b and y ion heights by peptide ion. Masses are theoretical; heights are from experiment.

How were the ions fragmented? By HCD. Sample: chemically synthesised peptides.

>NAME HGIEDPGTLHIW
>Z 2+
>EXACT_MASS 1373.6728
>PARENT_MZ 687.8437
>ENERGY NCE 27
Product m/z	I(rel) [%]	assignment
529.257	100	b10^2
585.799	69	b11^2
552.241	51	b5
823.446	42	y7
920.447	33	b9
205.097	16	y1
455.240	15	y3
1237.621	14	y11
195.088	12	b2
1057.506	10	b10
318.181	9	y2
308.172	8	b3
1067.516	8	y9
1170.590	7	b11
1180.600	7	y10
938.473	6	y8
437.214	4	b4
807.363	4	b8

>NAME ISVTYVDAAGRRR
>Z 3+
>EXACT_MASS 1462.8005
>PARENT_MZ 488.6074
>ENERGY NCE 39
Product m/z	I(rel) [%]	assignment
175.119	100	y1
343.712	80	y6^2
582.815	43	y10^2
201.123	41	b2
675.865	34	y12^2
532.291	21	y9^2
632.349	18	y11^2
450.760	16	y8^2
401.226	8	y7^2
331.220	4	y2
645.352	4	b12^2
308.194	3	y5^2
801.444	2	y7
686.417	1	y6

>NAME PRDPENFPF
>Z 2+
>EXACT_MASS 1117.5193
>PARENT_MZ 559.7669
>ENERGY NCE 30
Product m/z	I(rel) [%]	assignment
263.139	100	y2
856.395	56	b7
709.326	25	b6
166.086	15	y1
355.167	8	b6^2
410.207	6	y3
428.701	6	b7^2
595.283	5	b5
369.188	4	b3
477.227	3	b8^2
254.161	2	b2

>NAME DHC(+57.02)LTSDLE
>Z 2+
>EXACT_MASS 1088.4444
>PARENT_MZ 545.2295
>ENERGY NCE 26
Product m/z	I(rel) [%]	assignment
829.315	100	b7
148.060	76	y1
942.399	37	b8
261.145	25	y2
526.208	16	b4
627.255	16	b5
413.124	11	b3
415.161	11	b7^2
314.131	8	b5^2
253.093	7	b2
714.288	5	b6
463.203	3	y4
471.703	3	b8^2
376.171	2	y3
564.251	1	y5

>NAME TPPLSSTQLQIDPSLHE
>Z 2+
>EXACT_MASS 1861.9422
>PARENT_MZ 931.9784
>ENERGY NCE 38
Product m/z	I(rel) [%]	assignment
285.119	100	y2
582.288	95	y5
199.108	28	b2
296.160	22	b3
398.203	14	y3
697.315	14	y6
485.235	7	y4
409.245	6	b4
810.399	6	y7
1051.542	5	y9
1664.849	5	y15
812.415	4	b8
938.458	4	y8
1454.712	4	y13
496.277	3	b5
1367.680	3	y12
148.060	2	y1
881.455	2	y16^2
925.499	2	b9
1280.648	2	y11
1567.796	2	y14
1053.557	1	b10
1281.668	1	b12

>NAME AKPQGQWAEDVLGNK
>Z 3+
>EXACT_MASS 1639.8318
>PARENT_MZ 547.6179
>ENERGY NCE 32
Product m/z	I(rel) [%]	assignment
774.399	100	y7
431.261	73	y4
318.177	68	y3
645.357	67	y6
845.436	48	y8
200.139	39	b2
530.330	34	y5
721.357	32	y13^2
610.331	25	b6
796.410	25	b7
261.156	18	y2
1031.516	15	y9
867.447	14	b8
1111.517	12	b10
147.113	11	y1
1216.596	9	y11
398.709	7	b7^2
556.262	7	b10^2
425.251	5	b4
434.227	5	b8^2
785.405	3	y14^2
996.490	3	b9
265.668	2	y5^2
305.669	2	b6^2
482.272	2	b5
498.749	2	b9^2
516.261	2	y9^2
1210.585	2	b11
216.134	1	y4^2
241.640	1	b5^2
423.222	1	y8^2
605.796	1	b11^2

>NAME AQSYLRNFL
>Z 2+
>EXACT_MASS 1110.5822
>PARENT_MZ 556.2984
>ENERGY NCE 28
Product m/z	I(rel) [%]	assignment
912.494	100	y7
200.103	42	b2
825.462	19	y6
662.398	15	y5
549.314	11	y4
287.135	8	b3
833.426	5	b7
132.102	3	y1
279.170	3	y2
980.495	3	b8
490.751	2	b8^2
719.383	2	b6
417.217	1	b7^2
520.780	1	y8^2

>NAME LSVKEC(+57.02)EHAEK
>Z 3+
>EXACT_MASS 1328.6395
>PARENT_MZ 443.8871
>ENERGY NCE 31
Product m/z	I(rel) [%]	assignment
608.785	100	y10^2
515.735	89	y8^2
565.269	36	y9^2
902.367	33	y7
147.113	17	y1
201.123	16	b2
347.193	15	y3
773.325	15	y6
1030.462	14	y8
484.251	13	y4
276.155	9	y2
492.234	8	b8^2
451.687	6	y7^2
592.274	5	b10^2
613.294	5	y5
242.629	4	y4^2
387.166	3	y6^2
527.753	3	b9^2
846.403	2	b7

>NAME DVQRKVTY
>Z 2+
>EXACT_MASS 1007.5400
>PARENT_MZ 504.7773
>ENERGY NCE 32
Product m/z	I(rel) [%]	assignment
283.129	100	y2
627.357	93	b5
726.426	71	b6
182.081	60	y1
794.452	55	y6
363.716	42	b6^2
447.264	35	y7^2
414.240	31	b7^2
215.103	26	b2
499.262	19	b4
666.393	18	y5
827.473	12	b7
397.730	11	y6^2
343.161	3	b3

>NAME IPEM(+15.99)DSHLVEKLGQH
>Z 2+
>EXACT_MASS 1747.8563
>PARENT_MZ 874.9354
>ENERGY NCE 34
Product m/z	I(rel) [%]	assignment
156.077	100	y1
341.157	31	y3
818.393	30	y14^2
454.241	21	y4
711.378	20	y6
810.447	19	y7
582.336	18	y5
826.340	16	b7
923.531	14	y8
1060.590	12	y9
211.144	10	b2
1147.622	9	y10
939.424	8	b8
284.135	6	y2
340.187	6	b3
574.315	6	y10^2
1262.649	6	y11
648.319	5	b11^2
705.346	5	y12^2
1167.535	4	b10
487.222	3	b4
602.249	3	b5
704.861	3	b12^2
769.867	3	y13^2
797.401	3	b14^2
1295.630	3	b11
530.799	2	y9^2
584.271	2	b10^2
1465.736	2	b13

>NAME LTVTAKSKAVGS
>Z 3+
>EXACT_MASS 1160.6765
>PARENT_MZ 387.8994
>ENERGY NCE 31
Product m/z	I(rel) [%]	assignment
424.745	100	y9^2
524.803	69	y11^2
474.280	51	y10^2
848.484	48	y9
548.304	38	y6
676.399	31	y7
747.436	27	y8
163.071	25	y2
106.050	22	y1
215.139	21	b2
338.703	17	y7^2
374.222	15	y8^2
415.261	11	b8^2
461.272	11	y5
262.140	7	y3
486.292	4	b5
333.177	3	y4